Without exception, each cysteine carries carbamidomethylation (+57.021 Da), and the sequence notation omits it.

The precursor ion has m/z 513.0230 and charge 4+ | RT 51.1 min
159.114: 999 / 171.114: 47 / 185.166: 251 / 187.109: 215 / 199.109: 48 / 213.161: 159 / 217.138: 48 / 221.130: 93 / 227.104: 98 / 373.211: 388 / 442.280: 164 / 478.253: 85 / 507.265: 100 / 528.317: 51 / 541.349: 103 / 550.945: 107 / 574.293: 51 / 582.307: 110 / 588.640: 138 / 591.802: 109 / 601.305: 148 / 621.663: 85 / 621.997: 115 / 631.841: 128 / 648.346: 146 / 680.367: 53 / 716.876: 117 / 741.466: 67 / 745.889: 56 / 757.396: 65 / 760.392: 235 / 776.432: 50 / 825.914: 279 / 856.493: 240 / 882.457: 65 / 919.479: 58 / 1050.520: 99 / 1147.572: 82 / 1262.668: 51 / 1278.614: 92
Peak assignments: {"y3 +PEK": 373.21, "y5 +PM": 601.31, "y7 +GV": 757.40, "y11^2": 591.80, "y12^2 +L": 648.35, "y13^2 +H": 716.88, "y13^3": 478.25, "y14^2 +S": 760.39, "y14^3": 507.27, "y15^2 +M": 825.91, "y15^3": 550.95, "y16^2 +L": 882.46, "y16^3": 588.64, "y17^3 +V": 621.66, "b2 +SV": 187.11, "a2": 159.11, "int LG": 171.11, "int VL-CO": 185.17, "int PE-CO": 199.11, "int VL": 213.16, "int PE": 227.10, "y17^3 13C": 622.00}
Likeliest peptide: SVVLMSHLGRPDGVPMPEK (prob. 99%)
Mods: none; Molecular formula: C89H149N25O26S2; Calculated monoisotopic mass: 2048.0547 Da; Precursor error: +4.0 ppm; Matched intensity: 72%; Cleavages seen: 10 of 18; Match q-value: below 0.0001; Protein: Phosphoglycerate kinase (PGK1, A0A6J2E8T3); Residues: 57-75; Precursor neutral mass: 2048.063 Da

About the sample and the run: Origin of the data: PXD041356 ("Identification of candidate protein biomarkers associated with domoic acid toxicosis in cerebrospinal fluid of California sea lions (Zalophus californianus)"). The sample was sourced from Zalophus californianus. The sample: material: cerebrospinal fluid; setting: stranded animals in rehabilitation, collected post-mortem. The peptides result from digestion with trypsin. The instrument used was Orbitrap Fusion Lumos.